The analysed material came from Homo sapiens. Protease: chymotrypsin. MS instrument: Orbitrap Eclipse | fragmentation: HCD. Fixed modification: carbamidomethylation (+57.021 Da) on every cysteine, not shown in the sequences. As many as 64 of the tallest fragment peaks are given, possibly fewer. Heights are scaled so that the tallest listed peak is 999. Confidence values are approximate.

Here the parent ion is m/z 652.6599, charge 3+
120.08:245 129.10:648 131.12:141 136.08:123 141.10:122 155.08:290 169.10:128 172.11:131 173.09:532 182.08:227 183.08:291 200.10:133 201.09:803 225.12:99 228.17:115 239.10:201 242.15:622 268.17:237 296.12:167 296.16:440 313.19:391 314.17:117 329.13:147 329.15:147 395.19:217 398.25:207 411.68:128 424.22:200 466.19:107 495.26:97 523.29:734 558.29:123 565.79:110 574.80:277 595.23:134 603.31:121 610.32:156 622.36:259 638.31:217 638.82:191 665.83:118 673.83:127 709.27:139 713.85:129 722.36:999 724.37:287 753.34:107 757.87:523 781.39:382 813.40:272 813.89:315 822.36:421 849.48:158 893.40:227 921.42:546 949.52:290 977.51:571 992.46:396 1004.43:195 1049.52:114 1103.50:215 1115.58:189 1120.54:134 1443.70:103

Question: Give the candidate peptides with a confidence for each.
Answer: EALQAPACHENLVKVGGY
Certainty: 99%

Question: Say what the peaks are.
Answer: 136.08 imm. Y, 141.10 internal-AP-CO, 169.10 internal-AP, 172.11 internal-QA-CO, 173.09 a2, 182.08 y1, 183.08 b2-H2O, 200.10 internal-QA, 201.09 b2, 228.17 internal-VK, 239.10 y2, 242.15 internal-LQ, 296.12 y3, 296.16 b3-H2O, 313.19 internal-ALQ, 314.17 b3, 329.13 internal-PAC, 395.19 y4, 424.22 b4-H2O, 466.19 internal-PACH, 495.26 b5-H2O, 523.29 y5, 558.29 y10++, 595.23 internal-PACHE, 610.32 b6, 622.36 y6, 638.31 y11++, 673.83 y12++, 709.27 internal-PACHEN, 713.85 y13-NH3++, 722.36 y13++, 757.87 y14++, 781.39 b14++, 813.40 y15-NH3++, 813.89 y15-NH3++ 13C, 849.48 y8, 1115.58 y10, 1443.70 y13

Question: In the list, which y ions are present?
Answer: y1, y2, y3, y4, y5, y6, y8, y10, y11, y12, y13 and y14.

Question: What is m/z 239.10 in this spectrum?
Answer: m/z 239.10 = y2; the last 2 residues (GY), charge 1+.

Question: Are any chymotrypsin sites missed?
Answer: 2 found, after L3 and L12.